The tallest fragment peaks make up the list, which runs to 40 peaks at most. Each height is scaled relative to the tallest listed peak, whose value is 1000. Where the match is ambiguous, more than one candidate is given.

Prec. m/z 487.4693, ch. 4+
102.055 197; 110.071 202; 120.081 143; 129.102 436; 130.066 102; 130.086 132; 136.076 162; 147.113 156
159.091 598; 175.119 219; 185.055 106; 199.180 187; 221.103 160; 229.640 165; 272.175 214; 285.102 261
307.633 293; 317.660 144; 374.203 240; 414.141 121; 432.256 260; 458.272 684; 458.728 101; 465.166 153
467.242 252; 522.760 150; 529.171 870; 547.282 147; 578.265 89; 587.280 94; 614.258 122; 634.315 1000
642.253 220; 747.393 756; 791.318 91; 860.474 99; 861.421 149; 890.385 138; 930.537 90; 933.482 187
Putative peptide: M[+15.9949]HEDINEEWISDKT[+27.9949]R
Reliability: 0.85
Molecular formula: C81H123N23O31S; Mass error: +0.3 ppm; Cleavages seen: 10 of 14; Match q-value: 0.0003; Organism: Mus musculus
Peak assignments:
- imm E, 102.055
- imm H, 110.071
- imm W, 159.091
- y1, 175.119
- b2-CH4SO, 221.103
- b2, 285.102
- y5^2, 317.660
- y6^2, 374.203
- b3, 414.141
- y3, 432.256
- y7-NH3^2, 458.728
- y7^2, 467.242
- y8-H2O^2, 522.760
- b4, 529.171
- y4, 547.282
- y9-H2O^2, 587.280
- a5, 614.258
- y5, 634.315
- b5, 642.253
- y6, 747.393
- y7, 933.482

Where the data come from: Species: Mus musculus. The sample: genotype: wild type; material: heart; extract: integral membrane fraction (carbonate-extracted); time: adult. Digestion: trypsin.